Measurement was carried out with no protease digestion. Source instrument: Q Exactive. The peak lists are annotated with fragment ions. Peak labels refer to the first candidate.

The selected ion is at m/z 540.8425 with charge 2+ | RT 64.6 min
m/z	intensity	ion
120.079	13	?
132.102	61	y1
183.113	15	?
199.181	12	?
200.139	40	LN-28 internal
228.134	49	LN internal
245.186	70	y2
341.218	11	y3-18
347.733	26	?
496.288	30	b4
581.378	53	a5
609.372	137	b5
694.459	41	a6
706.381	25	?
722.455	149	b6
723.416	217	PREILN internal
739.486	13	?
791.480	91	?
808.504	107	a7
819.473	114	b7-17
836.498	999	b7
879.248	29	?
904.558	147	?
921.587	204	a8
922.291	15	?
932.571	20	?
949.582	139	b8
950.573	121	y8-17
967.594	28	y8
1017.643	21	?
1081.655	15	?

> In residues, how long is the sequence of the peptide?
9 residues in total.

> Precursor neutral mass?
1079.670 Da = 2 × (m/z − 1.00728).

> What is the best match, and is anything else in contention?
LPREILNLI (confident, 99%)

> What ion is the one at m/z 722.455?
The annotation at m/z 722.455 is b6, which stands for the first 6 residues (LPREIL), charge 1+.

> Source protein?
Leucine-rich repeat-containing protein 58 (LRRC58, Q96CX6), residues 227 to 235.